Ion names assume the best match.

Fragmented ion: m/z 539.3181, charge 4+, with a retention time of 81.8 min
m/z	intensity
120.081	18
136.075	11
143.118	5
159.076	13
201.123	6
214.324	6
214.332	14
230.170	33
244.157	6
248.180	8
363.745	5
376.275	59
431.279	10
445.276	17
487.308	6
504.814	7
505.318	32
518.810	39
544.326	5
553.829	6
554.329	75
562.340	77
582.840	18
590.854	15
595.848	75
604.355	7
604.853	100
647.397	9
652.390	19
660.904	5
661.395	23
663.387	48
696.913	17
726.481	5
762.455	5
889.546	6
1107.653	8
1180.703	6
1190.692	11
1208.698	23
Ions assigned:
* 376.275 = y(1)
* 505.318 = y(2)
* 562.340 = y(3)
* 663.387 = y(4)
* 762.455 = y(5)
* 726.481 = b(4)
* 363.745 = b(4)++
* 889.546 = b(5)
* 445.276 = b(5)++
* 518.810 = b(6)++
* 1107.653 = b(7)
* 554.329 = b(7)++
* 1208.698 = b(8)
* 604.853 = b(8)++
* 661.395 = b(9)++
* 696.913 = b(10)++
* 487.308 = y(2)-H2O
* 244.157 = y(2)-H2O++
* 544.326 = y(3)-H2O
* 1190.692 = b(8)-H2O
* 595.848 = b(8)-H2O++
* 652.390 = b(9)-H2O++
* 1180.703 = a(8)
* 159.076 = internal TG
* 201.123 = internal VT
* 120.081 = F immonium
* 136.075 = Y immonium
* 230.170 = cleaved tag
Best candidate: [TMT6plex]-RVIQYFATIAVTGEK[TMT6plex] (99%)
Chemical formula: C94[13C]8H166N22[15N]2O26
Calculated mass: 2153.2614 Da
Explained intensity: 87%
Bond coverage: 11 of 14
Order taken from the database: R1-Q4

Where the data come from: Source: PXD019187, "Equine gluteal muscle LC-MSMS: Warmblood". The sample was taken from Equus caballus. Snap-frozen gluteal muscle in RIPA buffer; FASP trypsin digest; C18 desalting; TMT10 labelling, pooled; OFFGEL fractionation into 12 fractions; EASY-nLC 1200 C18 nano-LC; Q Exactive HF-X, top 20 HCD. The sample: strain: Warmblood; material: gluteus medius muscle; mixed groups: myofibrillar myopathy and control horses in one TMT10 set; extract: RIPA buffer protein extract, tryptic peptides. The peptides result from digestion with trypsin.